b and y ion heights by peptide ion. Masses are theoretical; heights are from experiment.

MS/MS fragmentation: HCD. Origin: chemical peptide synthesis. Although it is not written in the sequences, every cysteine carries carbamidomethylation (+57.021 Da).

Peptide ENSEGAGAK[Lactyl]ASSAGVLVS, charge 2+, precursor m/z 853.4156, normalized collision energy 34
205.118 68 y2
244.093 41 b2
458.704 31 b9 2+
588.226 31 b6
716.285 28 b8
916.401 52 b9
987.438 30 b10
1074.470 45 b11
1232.539 17 b13
1289.560 100 b14
1388.629 28 b15

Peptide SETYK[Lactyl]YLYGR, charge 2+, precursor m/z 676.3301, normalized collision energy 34
175.119 20 y1
217.082 46 b2
232.140 25 y2
318.130 19 b3
341.158 2 b5 2+
395.204 39 y3
436.237 4 y6 2+
508.288 39 y4
517.769 2 y7 2+
632.814 6 y9 2+
671.351 100 y5
681.309 2 b5
871.467 78 y6
1034.531 46 y7
1135.578 50 y8

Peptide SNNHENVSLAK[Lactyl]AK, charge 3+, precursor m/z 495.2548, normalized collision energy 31
147.113 89 y1
202.082 13 b2
218.150 23 y2
301.697 2 y5 2+
348.638 13 b6 2+
394.747 1 y7 2+
398.173 34 b7 2+
418.266 35 y3
441.689 14 b8 2+
489.303 100 y4
498.231 3 b9 2+
582.227 18 b5
584.820 1 y10 2+
602.387 77 y5
669.326 3 b12 2+
689.419 89 y6
696.270 67 b6
698.863 1 y12 2+
795.338 19 b7
882.370 9 b8
902.531 2 y8
1066.491 2 b10

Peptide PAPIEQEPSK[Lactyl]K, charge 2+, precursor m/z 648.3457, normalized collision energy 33
147.113 9 y1
169.097 37 b2
266.150 7 b3
347.229 11 y2
379.234 4 b4
434.261 6 y3
459.232 1 y7 2+
508.277 3 b5
515.774 2 y8 2+
531.314 83 y4
564.301 100 y9 2+
599.819 9 y10 2+
636.335 2 b6
660.356 15 y5
765.378 4 b7
788.415 23 y6
917.457 82 y7
949.463 1 b9
1030.542 31 y8
1127.594 68 y9
1198.631 12 y10